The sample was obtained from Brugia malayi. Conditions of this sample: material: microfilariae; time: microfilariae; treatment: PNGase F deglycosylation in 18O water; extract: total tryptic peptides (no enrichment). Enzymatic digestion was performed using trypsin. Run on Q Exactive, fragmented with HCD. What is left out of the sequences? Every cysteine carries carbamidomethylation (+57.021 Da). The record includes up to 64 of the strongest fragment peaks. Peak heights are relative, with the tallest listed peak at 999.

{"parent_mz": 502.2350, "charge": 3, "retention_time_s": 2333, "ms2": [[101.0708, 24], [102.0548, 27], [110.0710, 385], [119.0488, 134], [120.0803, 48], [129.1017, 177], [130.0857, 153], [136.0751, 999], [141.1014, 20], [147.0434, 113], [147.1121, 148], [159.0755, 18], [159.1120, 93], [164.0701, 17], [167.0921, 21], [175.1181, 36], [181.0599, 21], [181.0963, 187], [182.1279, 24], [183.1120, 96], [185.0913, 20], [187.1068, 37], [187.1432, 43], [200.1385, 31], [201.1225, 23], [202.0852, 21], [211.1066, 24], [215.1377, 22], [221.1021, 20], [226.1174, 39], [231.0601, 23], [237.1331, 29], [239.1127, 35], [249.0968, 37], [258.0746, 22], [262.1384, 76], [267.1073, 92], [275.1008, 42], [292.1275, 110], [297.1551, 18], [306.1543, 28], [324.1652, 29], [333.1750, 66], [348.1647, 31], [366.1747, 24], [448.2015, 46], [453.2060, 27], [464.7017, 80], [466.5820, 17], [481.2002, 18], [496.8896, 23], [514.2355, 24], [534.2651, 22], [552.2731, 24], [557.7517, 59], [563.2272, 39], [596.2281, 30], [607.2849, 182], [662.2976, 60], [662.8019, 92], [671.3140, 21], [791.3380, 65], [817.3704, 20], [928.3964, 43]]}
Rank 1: YQVSVHEVDDADK, 0.99
Modifications: none
Molecular formula: C64H97N17O25
Share of listed intensity explained: 75%
Cleavages seen: 12 of 12
Protein match: Sodium/potassium-transporting ATPase subunit alpha (bma-eat-6, A0A0K0J331)
Organism: Brugia malayi
Measured neutral mass: 1503.683 Da
Peak labels:
m/z 101.07: imm Q
m/z 102.05: imm E
m/z 110.07: imm H
m/z 129.10: y1-18
m/z 130.09: y1-17
m/z 136.08: imm Y
m/z 147.11: y1
m/z 159.11: internal VS-28
m/z 167.09: y3^2
m/z 187.11: internal VS
m/z 231.06: internal DD
m/z 237.13: internal VH
m/z 239.11: internal HE-28
m/z 249.10: internal HE-18
m/z 262.14: y2
m/z 267.11: internal HE
m/z 275.10: b2-17
m/z 292.13: b2
m/z 306.15: internal SVH-18
m/z 324.17: internal SVH
m/z 333.18: y3
m/z 348.16: internal VHE-18
m/z 366.17: internal VHE
m/z 448.20: y4
m/z 453.21: internal SVHE
m/z 464.70: y8^2
m/z 481.20: internal HEVD
m/z 514.24: y9^2
m/z 557.75: y10^2
m/z 563.23: y5
m/z 607.28: y11^2
m/z 662.30: y6
m/z 662.80: y12-17^2
m/z 671.31: y12^2
m/z 791.34: y7
m/z 928.40: y8